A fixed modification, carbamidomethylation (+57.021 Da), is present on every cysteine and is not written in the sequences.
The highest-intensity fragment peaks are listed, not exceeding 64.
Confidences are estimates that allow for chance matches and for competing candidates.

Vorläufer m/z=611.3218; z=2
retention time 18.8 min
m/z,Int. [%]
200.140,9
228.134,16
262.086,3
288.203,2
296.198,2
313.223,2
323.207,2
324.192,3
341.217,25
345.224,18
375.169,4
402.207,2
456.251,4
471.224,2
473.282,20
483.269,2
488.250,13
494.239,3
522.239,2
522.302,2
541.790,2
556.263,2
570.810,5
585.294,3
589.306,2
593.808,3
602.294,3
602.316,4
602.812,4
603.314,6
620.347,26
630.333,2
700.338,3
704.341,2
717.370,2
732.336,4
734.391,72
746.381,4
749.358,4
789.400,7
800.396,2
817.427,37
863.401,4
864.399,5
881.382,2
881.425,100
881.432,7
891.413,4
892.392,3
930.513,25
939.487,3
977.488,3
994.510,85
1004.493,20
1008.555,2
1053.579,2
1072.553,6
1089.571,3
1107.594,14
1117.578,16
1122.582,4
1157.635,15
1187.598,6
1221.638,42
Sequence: NLIM[Oxidation]NFQGLR (prob. 99%)
Formula: C53H88N16O15S
Precursor mass error: -3.7 ppm
Share of listed intensity explained: 66%
Bond coverage: 8 of 9
Protein match: Uncharacterized protein (Amuc_0362, B2UMZ5)
Location: 96-105
Taxon: Akkermansia muciniphila
Ion assignments: 994.510 is y8; 734.391 is y6; 1221.638 is parent; 817.427 is y7-CH4SO; 620.347 is y5; 341.217 is b3; 930.513 is y8-CH4SO; 473.282 is y4; 345.224 is y3; 228.134 is b2; 1107.594 is y9; 488.250 is b4; 200.140 is a2; 881.432 is y7; 603.314 is y5-NH3; 864.399 is y7-NH3; 749.358 is b6; 375.169 is internal IM[Oxidation]N; 456.251 is y4-NH3; 602.812 is parent-NH3++; 602.316 is parent-H2O++; 732.336 is b6-NH3; 602.294 is b5; 324.192 is b3-NH3; 262.086 is internal M[Oxidation]N; 977.488 is y8-NH3; 288.203 is y2; 522.239 is internal IM[Oxidation]NF; 717.370 is y6-NH3; 471.224 is b4-NH3; 323.207 is b3-H2O; 313.223 is a3

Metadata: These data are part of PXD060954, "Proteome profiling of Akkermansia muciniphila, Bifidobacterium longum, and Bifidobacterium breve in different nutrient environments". The sample originates from Akkermansia muciniphila ATCC BAA-835. Recorded for this sample: strain: ATCC BAA-835; treatment: monoculture; medium: BHI base medium; material: cell pellet; time: 24 h. Digestion: trypsin. The experiment used timsTOF Pro as its mass spectrometer.